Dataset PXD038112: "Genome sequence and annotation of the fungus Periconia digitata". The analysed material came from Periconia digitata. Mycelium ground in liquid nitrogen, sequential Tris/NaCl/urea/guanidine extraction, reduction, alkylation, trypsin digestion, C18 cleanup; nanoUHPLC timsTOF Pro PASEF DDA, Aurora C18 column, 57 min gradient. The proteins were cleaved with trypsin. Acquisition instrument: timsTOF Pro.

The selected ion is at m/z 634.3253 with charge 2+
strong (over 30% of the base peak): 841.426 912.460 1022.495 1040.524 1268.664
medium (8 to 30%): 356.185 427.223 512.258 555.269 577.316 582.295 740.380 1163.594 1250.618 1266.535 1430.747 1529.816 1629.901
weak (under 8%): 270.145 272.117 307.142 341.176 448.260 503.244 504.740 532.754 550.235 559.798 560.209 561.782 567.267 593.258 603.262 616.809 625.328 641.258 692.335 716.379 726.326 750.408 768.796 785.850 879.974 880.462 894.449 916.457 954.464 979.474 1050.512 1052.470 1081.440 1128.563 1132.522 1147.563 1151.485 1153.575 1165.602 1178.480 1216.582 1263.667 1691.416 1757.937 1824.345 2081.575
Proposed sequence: NIQATYELSTK (high, 99%)
Chemical formula: C55H90N14O20; Monoisotopic mass: 1266.6456 Da; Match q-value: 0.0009; Taxon: Periconia digitata; Measured neutral mass: 1266.636 Da; Order not fixed by the main ion series: N1-I2, E7-K11
Ion assignments:
- 356.185: b3
- 427.223: b4
- 512.258: y9-NH3++
- 577.316: y5
- 625.328: p-H2O++
- 740.380: y6
- 841.426: y7
- 894.449: y8-H2O
- 912.460: y8
- 1022.495: y9-H2O
- 1040.524: y9